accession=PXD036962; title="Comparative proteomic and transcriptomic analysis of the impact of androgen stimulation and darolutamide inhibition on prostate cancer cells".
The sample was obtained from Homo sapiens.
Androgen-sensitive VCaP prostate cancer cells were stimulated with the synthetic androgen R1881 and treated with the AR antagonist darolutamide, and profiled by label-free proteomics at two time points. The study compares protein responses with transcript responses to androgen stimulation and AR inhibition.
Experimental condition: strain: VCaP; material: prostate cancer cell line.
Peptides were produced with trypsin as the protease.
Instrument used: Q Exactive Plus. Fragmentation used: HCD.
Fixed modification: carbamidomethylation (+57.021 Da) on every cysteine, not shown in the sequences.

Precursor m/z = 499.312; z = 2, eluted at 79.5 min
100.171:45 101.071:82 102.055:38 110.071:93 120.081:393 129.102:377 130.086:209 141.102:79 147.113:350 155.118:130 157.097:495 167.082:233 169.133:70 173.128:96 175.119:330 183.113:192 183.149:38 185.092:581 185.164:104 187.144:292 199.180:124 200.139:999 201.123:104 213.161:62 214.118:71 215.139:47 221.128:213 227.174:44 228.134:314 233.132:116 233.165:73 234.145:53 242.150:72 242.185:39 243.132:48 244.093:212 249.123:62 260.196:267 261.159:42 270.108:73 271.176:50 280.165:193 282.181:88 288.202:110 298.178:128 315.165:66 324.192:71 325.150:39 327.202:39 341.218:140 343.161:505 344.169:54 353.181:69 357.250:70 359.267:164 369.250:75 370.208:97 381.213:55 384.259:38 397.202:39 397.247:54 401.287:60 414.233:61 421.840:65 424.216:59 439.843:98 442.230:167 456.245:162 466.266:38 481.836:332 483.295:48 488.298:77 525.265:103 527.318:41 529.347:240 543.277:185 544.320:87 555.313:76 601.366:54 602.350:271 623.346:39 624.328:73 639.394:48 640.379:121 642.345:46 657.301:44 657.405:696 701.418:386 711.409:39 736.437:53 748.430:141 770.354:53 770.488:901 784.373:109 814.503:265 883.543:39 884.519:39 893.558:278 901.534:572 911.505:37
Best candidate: NLLQQLIR
Estimated confidence: 0.99
Mods: none
Formula: C44H80N14O12
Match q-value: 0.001
Protein's organism: Homo sapiens
Matched peaks: imm Q (101.071); y1 (175.119); a2 (200.139); b2 (228.134); y2-NH3 (271.176); y2 (288.202); b3-NH3 (324.192); b3 (341.218); int LQQ (370.208); y3-NH3 (384.259); y3 (401.287); int LLQQ (483.295); y4 (529.347); y5-NH3 (640.379); y5 (657.405); y6 (770.488)